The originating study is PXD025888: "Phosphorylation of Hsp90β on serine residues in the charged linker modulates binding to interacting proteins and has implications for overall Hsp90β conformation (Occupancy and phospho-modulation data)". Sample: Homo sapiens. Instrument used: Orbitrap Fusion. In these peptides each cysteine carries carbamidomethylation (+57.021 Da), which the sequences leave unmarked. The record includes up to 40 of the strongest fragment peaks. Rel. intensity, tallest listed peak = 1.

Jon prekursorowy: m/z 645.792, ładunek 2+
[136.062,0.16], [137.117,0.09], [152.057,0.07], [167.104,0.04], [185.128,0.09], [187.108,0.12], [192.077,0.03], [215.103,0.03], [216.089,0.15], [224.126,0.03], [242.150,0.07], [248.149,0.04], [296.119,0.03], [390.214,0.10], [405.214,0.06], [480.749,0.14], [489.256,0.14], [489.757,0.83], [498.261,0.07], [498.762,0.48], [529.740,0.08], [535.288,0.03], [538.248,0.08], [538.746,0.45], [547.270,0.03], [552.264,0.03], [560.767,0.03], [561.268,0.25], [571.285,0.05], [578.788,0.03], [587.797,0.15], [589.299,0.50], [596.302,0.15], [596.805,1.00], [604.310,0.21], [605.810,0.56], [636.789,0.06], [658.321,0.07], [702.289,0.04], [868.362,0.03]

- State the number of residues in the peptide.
  A total of 11 residues.

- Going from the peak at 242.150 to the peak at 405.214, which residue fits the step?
  The two peaks differ by 163.064; this matches tyrosine (Y), residue mass 163.063.

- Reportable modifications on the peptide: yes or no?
  Yes, it is modified: a heavy SILAC label on R5, phosphorylation on S6 and a heavy SILAC label on R11.

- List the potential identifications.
  VDGPR(+10.01)S(+79.97)PSYGR(+10.01) - near certain, 99%

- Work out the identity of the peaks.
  {"y1": 185.128, "a2": 187.108, "b2": 215.103, "y2": 242.150, "y3": 405.214, "y9-H3PO4^2": 489.757, "y9-H2O^2": 529.740, "b5": 535.288, "y9^2": 538.746, "y10-H3PO4^2": 547.270, "y5-H2O": 571.285, "y5": 589.299, "precursor-H3PO4^2": 596.805, "b6-H3PO4": 604.310, "precursor-H2O^2": 636.789, "y6-H3PO4": 658.321, "b6": 702.289, "b8-H2O": 868.362}

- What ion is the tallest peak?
  The ion precursor-H3PO4^2 gives the peak at m/z 596.805; it corresponds to the whole peptide after loss of phosphoric acid.

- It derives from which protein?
  Serine/arginine-rich splicing factor 1 (SRSF1, Q07955), residues 194 to 204.

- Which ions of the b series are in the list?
  b2, b5 and b6.

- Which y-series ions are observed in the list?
  y1, y2, y3, y5 and y9.